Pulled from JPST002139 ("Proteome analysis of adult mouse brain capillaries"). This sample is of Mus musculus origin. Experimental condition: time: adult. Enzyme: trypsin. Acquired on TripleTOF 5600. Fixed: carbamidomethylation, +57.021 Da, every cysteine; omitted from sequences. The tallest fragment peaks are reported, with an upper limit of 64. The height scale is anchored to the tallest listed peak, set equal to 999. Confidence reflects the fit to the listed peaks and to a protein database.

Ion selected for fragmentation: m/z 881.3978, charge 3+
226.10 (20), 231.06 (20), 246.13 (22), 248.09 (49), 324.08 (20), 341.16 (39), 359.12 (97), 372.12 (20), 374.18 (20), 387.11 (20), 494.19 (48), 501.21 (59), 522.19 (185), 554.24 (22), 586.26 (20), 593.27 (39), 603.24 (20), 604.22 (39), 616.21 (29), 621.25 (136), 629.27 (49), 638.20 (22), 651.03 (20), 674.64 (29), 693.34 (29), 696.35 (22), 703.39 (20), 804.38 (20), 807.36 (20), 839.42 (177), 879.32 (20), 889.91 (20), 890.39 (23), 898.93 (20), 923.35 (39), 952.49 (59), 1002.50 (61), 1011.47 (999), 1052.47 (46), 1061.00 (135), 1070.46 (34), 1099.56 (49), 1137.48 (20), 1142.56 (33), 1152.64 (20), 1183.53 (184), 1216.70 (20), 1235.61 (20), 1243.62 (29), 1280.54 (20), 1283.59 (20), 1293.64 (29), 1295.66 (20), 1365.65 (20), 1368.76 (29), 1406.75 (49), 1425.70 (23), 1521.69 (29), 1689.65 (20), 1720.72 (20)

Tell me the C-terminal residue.
K = lysine.

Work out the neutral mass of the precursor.
Computed: 2641.172 Da. Method: (m/z − 1.00728) × 3.

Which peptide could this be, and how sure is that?
DDQYVPQCDDLGHFIPLQCHGK
Estimated confidence: near certain, 99%

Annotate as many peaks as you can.
- 501.21: y4
- 629.27: y5
- 839.42: y7
- 952.49: y8
- 1099.56: y9
- 1293.64: y11
- 1406.75: y12
- 1011.47: y17^2
- 1061.00: y18^2
- 231.06: b2
- 359.12: b3
- 522.19: b4
- 621.25: b5
- 889.91: y15-H2O^2
- 890.39: y15-NH3^2
- 1052.47: y18-NH3^2
- 603.24: b5-H2O
- 604.22: b5-NH3
- 494.19: a4

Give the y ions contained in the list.
y4, y5, y7, y8, y9, y11, y12, y17 and y18.